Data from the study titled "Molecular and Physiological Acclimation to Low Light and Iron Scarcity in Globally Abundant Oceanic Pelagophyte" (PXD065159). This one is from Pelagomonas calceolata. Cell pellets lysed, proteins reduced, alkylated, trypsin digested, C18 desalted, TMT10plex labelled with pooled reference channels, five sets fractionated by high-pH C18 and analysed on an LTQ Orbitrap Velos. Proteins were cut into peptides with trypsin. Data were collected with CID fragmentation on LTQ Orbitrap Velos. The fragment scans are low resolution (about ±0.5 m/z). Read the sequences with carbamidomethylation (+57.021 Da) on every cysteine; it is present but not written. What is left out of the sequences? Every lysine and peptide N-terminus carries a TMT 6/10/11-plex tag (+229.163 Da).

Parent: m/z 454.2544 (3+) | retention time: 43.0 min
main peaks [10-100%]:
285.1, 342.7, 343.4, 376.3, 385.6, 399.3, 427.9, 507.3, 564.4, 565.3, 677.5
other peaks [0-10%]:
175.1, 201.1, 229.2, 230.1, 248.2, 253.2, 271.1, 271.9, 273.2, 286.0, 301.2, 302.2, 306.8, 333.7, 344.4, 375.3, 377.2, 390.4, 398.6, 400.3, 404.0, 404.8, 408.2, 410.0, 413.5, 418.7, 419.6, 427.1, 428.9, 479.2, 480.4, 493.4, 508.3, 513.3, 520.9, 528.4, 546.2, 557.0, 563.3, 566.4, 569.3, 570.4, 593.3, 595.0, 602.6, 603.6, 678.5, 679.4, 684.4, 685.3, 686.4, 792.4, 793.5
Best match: AMHDLGMK
Est. probability: 0.99
Modifications: only the fixed ones | Precursor mass error: +0.4 ppm | Backbone bonds with an ion: 6 of 7 | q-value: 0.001 | Source protein: Rieske domain-containing protein (PECAL_2P02240, A0A8J2WYU7) | Protein positions: 219-226 | Taxon: Pelagomonas calceolata | Measured neutral mass: 1359.741 Da
Interpreted peaks: 342.7 = b4++, 564.4 = y3+, 427.9 = b6++, 399.3 = b5++, 376.3 = y1+, 507.3 = y2+, 565.3 = y3+ isotope, 677.5 = y4+, 285.1 = b3++, 418.7 = b6-H2O++, 569.3 = b3+, 301.2 = b1+, 684.4 = b4+, 377.2 = y1+ isotope, 508.3 = y2+ isotope, 493.4 = b7++, 678.5 = y4+ isotope, 570.4 = b3+ isotope, 685.3 = b4+ isotope, 792.4 = y5+